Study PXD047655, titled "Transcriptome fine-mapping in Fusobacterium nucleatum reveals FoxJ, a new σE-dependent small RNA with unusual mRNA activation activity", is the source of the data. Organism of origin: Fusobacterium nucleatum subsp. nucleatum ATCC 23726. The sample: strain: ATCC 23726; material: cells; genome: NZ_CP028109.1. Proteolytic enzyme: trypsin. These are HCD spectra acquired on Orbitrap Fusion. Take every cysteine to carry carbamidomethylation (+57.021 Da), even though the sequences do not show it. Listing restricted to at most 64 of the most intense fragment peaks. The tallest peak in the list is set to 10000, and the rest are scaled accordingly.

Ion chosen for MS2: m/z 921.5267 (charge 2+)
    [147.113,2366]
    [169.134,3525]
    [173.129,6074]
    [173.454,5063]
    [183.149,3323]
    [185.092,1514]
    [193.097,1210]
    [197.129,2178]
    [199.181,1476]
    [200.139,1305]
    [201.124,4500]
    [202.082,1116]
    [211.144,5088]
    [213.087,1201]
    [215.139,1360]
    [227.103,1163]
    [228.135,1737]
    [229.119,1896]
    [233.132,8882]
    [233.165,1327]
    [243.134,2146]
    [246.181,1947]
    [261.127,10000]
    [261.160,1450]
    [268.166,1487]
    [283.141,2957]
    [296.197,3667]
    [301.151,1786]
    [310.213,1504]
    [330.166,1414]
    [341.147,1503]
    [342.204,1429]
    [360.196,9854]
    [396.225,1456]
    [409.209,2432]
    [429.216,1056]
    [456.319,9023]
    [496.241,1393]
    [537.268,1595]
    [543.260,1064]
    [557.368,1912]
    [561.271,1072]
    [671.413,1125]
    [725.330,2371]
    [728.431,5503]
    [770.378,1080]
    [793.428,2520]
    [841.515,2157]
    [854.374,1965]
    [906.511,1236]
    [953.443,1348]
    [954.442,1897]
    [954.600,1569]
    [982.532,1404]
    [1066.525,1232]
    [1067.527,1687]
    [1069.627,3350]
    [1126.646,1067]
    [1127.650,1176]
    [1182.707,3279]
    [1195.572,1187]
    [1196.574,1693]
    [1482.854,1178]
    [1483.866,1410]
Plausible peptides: {"M(ox)LVNSVIDLIGNTPLVK": "99%"}
Calculated mass: 1841.0332 Da; Mass error: +3.1 ppm; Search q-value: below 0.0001; Source protein: cysteine synthase (cysK, D5RBE8); Neutral mass: 1841.039 Da
Assignments:
147.113	y1
183.149	internal-PL-CO
197.129	b2-CH4SO
201.124	internal-ID-CO
202.082	internal-NS
211.144	internal-PL
229.119	internal-ID
233.132	a2
246.181	y2
261.127	b2
283.141	internal-VNS-H2O
296.197	b3-CH4SO
301.151	internal-VNS
310.213	internal-PLV
342.204	internal-IDL
360.196	b3
456.319	y4
543.260	b5-H2O
557.368	y5
561.271	b5
671.413	y6
728.431	y7
841.515	y8
954.600	y9
1069.627	y10
1182.707	y11
1482.854	y14
1483.866	y14 isotope